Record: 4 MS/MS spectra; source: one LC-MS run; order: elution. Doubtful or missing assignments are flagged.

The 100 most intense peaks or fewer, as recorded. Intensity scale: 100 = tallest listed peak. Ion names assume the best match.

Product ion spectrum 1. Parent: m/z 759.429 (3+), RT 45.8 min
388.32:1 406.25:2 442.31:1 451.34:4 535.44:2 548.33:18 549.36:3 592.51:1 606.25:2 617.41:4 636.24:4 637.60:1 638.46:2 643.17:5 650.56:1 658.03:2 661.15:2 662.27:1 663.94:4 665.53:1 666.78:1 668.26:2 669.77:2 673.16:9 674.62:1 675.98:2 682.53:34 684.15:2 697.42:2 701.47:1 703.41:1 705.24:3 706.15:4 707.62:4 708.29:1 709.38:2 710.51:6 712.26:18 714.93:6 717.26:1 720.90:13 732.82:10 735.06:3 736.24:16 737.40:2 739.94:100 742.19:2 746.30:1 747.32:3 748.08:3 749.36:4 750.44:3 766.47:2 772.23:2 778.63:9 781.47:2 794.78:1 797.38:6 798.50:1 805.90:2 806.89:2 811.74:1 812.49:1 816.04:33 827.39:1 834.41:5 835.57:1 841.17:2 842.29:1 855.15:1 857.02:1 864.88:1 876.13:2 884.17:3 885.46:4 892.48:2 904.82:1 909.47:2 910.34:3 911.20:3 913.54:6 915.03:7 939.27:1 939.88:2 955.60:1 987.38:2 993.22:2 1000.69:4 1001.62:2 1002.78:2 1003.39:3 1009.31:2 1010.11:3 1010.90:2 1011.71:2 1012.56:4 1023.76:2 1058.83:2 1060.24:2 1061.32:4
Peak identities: 451.34 y1, 548.33 y2, 549.36 y2 iso1, 617.41 y3-98, 673.16 y7-98^2 or y6^2, 682.53 b7^2, 778.63 y8^2, 781.47 b9^2, 816.04 b10-98^2, 834.41 b5, 835.57 b5 iso1
Peptide call: (+304.21)-TEADLPK(+304.21)PTS(+79.97)PK(+304.21) (98%)
Observed mass: 2275.265 Da

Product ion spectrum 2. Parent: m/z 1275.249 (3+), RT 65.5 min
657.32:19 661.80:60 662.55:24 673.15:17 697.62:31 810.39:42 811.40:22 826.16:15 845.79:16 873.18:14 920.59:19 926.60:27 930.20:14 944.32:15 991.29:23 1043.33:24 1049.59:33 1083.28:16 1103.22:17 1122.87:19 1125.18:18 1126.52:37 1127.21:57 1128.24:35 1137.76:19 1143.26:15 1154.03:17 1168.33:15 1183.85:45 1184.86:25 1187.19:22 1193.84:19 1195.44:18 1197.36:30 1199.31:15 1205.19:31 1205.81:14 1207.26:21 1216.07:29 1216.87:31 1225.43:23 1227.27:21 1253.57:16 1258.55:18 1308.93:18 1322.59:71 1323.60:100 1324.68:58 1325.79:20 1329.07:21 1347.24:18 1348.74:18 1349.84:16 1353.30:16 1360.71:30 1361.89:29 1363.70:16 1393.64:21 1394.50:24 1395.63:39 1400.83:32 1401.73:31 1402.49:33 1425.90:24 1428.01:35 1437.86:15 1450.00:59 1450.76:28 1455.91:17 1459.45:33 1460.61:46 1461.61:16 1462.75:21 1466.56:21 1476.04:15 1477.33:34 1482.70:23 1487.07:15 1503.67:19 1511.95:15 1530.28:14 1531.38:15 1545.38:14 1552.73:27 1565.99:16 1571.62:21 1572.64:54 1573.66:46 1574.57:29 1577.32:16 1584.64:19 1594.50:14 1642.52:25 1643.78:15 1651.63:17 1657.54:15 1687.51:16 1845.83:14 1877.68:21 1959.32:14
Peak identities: 661.80 y9^2, 697.62 y10^2, 810.39 y4, 811.40 y4 iso1, 1083.28 y17^2, 1126.52 y7, 1216.07 b19^2, 1322.59 y9, 1393.64 y10, 1459.45 b10, 1572.64 b11, 1573.66 b11 iso1, 1687.51 b28^2
Peptide call: (+304.21)-GGS(+79.97)EEEEEEVLSGQEEAQEAPVC(+57.02)GVTEEK(+304.21) (90%)
Observed mass: 3822.725 Da

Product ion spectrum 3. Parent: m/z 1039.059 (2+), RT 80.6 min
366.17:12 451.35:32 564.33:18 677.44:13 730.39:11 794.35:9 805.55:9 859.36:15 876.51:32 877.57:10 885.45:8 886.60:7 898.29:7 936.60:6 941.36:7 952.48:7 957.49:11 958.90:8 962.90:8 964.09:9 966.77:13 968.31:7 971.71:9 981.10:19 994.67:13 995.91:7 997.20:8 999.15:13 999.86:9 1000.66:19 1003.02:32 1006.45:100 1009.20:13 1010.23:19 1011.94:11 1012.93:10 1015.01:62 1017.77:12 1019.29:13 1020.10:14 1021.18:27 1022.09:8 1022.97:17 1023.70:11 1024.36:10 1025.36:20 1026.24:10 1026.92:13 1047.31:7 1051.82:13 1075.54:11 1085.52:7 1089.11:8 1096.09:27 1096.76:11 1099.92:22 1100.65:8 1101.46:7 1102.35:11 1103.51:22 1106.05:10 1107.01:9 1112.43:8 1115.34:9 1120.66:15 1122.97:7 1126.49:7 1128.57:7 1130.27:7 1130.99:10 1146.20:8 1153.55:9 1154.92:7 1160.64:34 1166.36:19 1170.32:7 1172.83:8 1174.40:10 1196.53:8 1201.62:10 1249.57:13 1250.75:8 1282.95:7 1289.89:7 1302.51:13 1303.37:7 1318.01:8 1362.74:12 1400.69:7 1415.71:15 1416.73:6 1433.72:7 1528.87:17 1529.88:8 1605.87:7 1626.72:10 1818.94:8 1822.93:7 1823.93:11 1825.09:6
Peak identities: 451.35 y1, 564.33 y2, 677.44 y3, 730.39 b5-98, 805.55 y4, 859.36 b6-98, 876.51 y5, 877.57 y5 iso1, 957.49 b6, 1103.51 b8-98, 1120.66 y7, 1201.62 b8, 1249.57 y8, 1250.75 y8 iso1, 1302.51 b10-98, 1303.37 b10-98 iso1, 1362.74 y9, 1400.69 b10, 1415.71 b11-98, 1433.72 y10, 1528.87 b12-98, 1529.88 b12-98 iso1, 1605.87 y12, 1626.72 b12
Peptide call: (+304.21)-S(+79.97)TAALEEDAQILK(+304.21) (85%); alternatively (+304.21)-ST(+79.97)AALEEDAQILK(+304.21) (15%)
Same sequence; the site is what is uncertain.
Observed mass: 2076.103 Da

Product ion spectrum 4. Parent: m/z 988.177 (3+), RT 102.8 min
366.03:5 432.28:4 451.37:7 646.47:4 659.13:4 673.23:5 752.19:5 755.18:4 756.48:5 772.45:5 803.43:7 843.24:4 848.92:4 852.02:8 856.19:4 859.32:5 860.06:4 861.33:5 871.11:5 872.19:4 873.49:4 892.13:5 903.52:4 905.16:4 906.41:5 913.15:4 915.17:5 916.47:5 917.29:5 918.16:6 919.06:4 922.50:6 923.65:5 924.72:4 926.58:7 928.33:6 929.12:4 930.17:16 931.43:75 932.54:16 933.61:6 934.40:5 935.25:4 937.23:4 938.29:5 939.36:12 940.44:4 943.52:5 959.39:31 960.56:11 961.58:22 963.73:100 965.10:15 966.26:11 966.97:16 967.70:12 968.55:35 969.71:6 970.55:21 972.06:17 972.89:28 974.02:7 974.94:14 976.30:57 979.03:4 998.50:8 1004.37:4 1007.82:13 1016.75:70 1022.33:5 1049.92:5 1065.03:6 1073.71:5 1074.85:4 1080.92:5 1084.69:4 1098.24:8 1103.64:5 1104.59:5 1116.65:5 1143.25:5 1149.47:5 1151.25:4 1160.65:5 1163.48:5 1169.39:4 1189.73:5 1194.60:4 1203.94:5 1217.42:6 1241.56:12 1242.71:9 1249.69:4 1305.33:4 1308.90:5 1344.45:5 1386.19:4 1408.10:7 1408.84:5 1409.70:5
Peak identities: 432.28 y4, 772.45 y8, 803.43 b5, 859.32 y9, 931.43 b6, 932.54 b6 iso1, 959.39 y20-18^2 or y20-17^2, 967.70 y21-98^2 or y20^2, 1007.82 y21-18^2 or y21-17^2, 1016.75 y21^2, 1073.71 y11, 1194.60 b9-18, 1241.56 y13, 1242.71 y13 iso1
Peptide call: (+304.21)-NSPSLQPPSPGSST(+79.97)PALTSGGILGLSR (30%); alternatively (+304.21)-NSPSLQPPS(+79.97)PGSSTPALTSGGILGLSR (30%); alternatively (+304.21)-NSPSLQPPSPGSS(+79.97)TPALTSGGILGLSR (10%); alternatively (+304.21)-NSPSLQPPSPGS(+79.97)STPALTSGGILGLSR (10%)
Same sequence; the site is what is uncertain.
Observed mass: 2961.509 Da

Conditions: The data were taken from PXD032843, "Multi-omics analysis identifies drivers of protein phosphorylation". The origin of the sample is Mus musculus. Experimental condition: strain: Collaborative Cross strains (mixed in multiplex); material: kidney; treatment: fasted 6 hours; extract: Fe-NTA phosphopeptide enrichment; multiplexed samples: male and female mice of 58 Collaborative Cross strains plus pooled reference. Digestion of the proteins employed trypsin. MS/MS fragmentation: CID. The fragment scans are low resolution (about ±0.5 m/z).